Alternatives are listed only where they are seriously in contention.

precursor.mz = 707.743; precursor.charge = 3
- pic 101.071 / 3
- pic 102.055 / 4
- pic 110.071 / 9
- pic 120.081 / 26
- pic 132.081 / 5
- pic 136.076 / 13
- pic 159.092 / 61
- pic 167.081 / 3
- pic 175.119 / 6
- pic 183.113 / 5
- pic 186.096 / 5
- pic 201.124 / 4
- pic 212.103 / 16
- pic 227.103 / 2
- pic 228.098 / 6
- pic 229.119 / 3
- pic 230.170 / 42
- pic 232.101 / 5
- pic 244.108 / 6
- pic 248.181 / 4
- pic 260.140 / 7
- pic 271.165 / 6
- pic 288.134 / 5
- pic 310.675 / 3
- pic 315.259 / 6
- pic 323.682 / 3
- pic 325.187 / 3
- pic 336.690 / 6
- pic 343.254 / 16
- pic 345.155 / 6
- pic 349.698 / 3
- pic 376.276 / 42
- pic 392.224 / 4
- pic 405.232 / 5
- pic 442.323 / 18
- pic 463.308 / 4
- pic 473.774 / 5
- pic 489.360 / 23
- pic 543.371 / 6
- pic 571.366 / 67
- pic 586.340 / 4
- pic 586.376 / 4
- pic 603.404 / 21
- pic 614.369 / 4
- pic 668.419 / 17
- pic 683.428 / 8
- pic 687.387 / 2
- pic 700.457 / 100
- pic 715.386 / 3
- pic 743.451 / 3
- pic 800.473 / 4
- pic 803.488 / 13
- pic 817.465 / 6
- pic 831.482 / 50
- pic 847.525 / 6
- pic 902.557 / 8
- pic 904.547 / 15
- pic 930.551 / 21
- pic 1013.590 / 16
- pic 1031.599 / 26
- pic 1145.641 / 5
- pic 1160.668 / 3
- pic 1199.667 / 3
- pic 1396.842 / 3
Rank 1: [TMT6plex]-IVEPYVTWGFPNLK[TMT6plex]
Chance of being right: 99%
Formula: C98[13C]8H159N19[15N]2O24
Theoretical neutral mass: 2120.2076 Da
Intensity explained: 85%
Protein's organism: Homo sapiens
Stretches of unproven order: none
Matched peaks:
  102.055 immonium E
  120.081 immonium F
  136.076 immonium Y
  159.092 immonium W
  183.113 VT-H2O internal
  201.124 VT internal
  212.103 PN internal
  227.103 EP internal
  229.119 VE internal
  230.170 tag ion
  244.108 WG internal
  260.140 TW-CO internal
  288.134 TW internal
  315.259 a1
  325.187 PNL internal
  343.254 b1
  345.155 TWG internal
  376.276 y1
  442.323 b2
  489.360 y2
  543.371 a3
  571.366 b3
  586.376 y3-NH3
  603.404 y3
  668.419 b4
  683.428 y4-NH3
  700.457 y4
  803.488 a5
  831.482 b5
  847.525 y5
  902.557 a6
  904.547 y6
  930.551 b6
  1013.590 b7-H2O
  1031.599 b7
  1199.667 b8-H2O

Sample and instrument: Material from Homo sapiens was analysed. Conditions of this sample: material: esophageal biopsy; multiplexed: Barrett's esophagus, paired adjacent normal and non-Barrett's control biopsies. Protease used: trypsin. The instrument was Q Exactive HF-X. The peak lists were processed by MaxQuant, which moves fragments of known charge to their 1+ m/z.